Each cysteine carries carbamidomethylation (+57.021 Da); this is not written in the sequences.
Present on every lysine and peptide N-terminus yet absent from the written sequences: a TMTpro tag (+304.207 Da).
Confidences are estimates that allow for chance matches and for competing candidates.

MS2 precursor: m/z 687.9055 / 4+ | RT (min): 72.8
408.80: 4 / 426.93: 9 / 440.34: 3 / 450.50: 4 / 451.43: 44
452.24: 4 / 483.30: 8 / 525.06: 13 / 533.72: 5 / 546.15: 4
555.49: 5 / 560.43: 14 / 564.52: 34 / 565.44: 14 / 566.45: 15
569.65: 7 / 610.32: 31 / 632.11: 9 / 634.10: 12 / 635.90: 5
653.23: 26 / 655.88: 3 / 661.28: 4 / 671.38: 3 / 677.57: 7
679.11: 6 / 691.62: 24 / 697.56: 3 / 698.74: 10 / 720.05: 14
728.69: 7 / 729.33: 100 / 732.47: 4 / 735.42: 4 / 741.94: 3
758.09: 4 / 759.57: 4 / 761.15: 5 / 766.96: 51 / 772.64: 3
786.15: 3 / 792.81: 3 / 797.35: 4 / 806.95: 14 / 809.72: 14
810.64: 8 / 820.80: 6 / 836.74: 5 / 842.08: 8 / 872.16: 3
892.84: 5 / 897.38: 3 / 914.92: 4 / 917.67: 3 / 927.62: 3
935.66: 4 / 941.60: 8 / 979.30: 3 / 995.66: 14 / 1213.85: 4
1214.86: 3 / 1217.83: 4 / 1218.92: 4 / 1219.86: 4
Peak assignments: b5++ = 426.93; y1 = 451.43; y1 isotope = 452.24; b7-H2O++ = 525.06; b2 = 555.49; b8-H2O++ = 560.43; y2 = 564.52; y2 isotope = 565.44; b8++ = 569.65; b11+++ = 610.32; b9++ = 634.10; b12+++ = 653.23; b13+++ = 691.62; b10++ = 698.74; b14+++ = 729.33; b15+++ = 766.96; y8++ = 806.95; y9++ = 842.08; y10++ = 892.84; b12++ = 979.30
Proposed sequence: HLPAELTAEEKEDLLK
Certainty: confident, 99%
PTMs: only the fixed ones | Molecular formula: C105[13C]21H209N23[15N]6O37 | Calculated mass: 2747.5891 Da | Mass error: +1.4 ppm | Cleavages seen: 12 of 15 | Protein: RNA-binding region-containing protein 3 (RNPC3, Q96LT9) | Location: 33-48 | Measured neutral mass: 2747.593 Da

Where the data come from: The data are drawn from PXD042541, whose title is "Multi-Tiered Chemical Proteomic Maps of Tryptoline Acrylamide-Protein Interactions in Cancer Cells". organism=Homo sapiens. Cleaved with trypsin. Fragmentation used: CID. The fragment scans are low resolution (about ±0.5 m/z).